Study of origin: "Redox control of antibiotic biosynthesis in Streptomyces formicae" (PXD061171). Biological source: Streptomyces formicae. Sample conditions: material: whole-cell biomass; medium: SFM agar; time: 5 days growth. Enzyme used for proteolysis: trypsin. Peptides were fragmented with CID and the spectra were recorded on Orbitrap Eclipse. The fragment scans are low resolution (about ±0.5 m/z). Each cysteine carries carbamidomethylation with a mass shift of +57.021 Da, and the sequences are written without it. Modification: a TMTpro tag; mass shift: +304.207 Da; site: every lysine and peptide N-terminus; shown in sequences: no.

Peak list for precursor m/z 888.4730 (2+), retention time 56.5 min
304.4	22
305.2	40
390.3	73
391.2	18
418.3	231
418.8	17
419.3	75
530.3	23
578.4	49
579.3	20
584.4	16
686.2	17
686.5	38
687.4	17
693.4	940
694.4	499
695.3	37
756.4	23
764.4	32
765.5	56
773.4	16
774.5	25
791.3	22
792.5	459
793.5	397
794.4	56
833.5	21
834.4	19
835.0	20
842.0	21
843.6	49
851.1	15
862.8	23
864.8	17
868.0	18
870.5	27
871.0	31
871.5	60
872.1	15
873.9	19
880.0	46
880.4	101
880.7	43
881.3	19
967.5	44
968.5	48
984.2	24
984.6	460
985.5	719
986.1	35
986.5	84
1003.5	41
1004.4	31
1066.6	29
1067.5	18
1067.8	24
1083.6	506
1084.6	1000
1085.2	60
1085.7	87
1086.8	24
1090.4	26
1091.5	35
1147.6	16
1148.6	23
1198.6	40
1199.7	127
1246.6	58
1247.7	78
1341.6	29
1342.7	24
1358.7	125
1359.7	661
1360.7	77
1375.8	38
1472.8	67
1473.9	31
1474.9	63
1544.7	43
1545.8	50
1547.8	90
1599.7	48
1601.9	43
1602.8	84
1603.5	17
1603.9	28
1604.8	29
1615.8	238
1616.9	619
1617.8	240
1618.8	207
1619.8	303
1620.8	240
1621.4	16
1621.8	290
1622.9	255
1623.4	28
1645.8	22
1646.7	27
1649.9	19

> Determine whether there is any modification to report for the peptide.
Nope.

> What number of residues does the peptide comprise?
It contains 13 residues.

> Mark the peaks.
530.3 = y4, 686.5 = y6 +GV, 984.6 = y9 +PNS, 1083.6 = y10 +V, 1198.6 = y11 +D, 1358.7 = y12 +C, 418.3 = b1 +I, 578.4 = b2 +C, 693.4 = b3 +D, 792.5 = b4 +V, 1003.5 = b6 +PN, 1090.4 = b7 +S, 1246.6 = b9 +GV, 1601.9 = b12 +QVQ, 756.4 = y7-NH3, 870.5 = y8-NH3, 967.5 = y9-NH3, 1066.6 = y10-NH3, 1341.6 = y12-NH3, 774.5 = b4-H2O, 871.5 = b5-H2O, 985.5 = b6-H2O, 390.3 = a1, 764.4 = a4, 880.4 = precursor-NH3²⁺, 579.3 = b2 iso1, 687.4 = y6 iso1, 694.4 = b3 iso1, 1004.4 = b6 iso1, 1067.5 = y10-NH3 iso1, 1342.7 = y12-NH3 iso1

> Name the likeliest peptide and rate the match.
1. ICDVPNSGVQVQR 99%